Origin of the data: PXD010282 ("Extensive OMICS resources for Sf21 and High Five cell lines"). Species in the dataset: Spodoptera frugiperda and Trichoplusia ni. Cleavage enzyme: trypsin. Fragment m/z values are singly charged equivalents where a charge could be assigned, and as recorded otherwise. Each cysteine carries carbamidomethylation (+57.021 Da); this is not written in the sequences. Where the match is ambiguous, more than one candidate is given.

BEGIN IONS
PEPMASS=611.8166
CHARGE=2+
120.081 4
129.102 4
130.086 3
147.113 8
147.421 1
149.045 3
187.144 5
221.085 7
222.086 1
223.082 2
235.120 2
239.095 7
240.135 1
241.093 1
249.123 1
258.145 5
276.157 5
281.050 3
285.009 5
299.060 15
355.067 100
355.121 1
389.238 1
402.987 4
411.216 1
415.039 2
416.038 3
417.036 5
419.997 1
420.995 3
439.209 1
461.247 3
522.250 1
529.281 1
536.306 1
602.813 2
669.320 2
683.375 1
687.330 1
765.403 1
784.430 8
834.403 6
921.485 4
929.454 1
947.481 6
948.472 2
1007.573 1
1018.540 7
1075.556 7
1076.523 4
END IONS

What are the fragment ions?
120.081 immonium F; 129.102 y1-H2O; 130.086 y1-NH3; 147.113 y1; 258.145 y2-H2O; 276.157 y2; 389.238 y3; 411.216 a4; 439.209 b4; 461.247 y7++; 522.250 b5-H2O; 529.281 y9-H2O++; 536.306 y4; 602.813 prec-H2O++; 669.320 b6-H2O; 683.375 y5; 687.330 b6; 784.430 y6; 834.403 b7; 921.485 y7; 929.454 b8-H2O; 947.481 b8; 1018.540 y8; 1075.556 y9; 1076.523 b9

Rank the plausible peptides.
FGPHTFFLEK, probability 99%

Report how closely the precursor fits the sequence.
We calculate m/z 611.8164, so the error is +0.3 ppm.

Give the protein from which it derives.
Transmembrane protein 177-like (LOC113497284, A0A7E5VW55, Trichoplusia ni), residues 35 to 44.

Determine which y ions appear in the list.
y1, y2, y3, y4, y5, y6, y7, y8 and y9.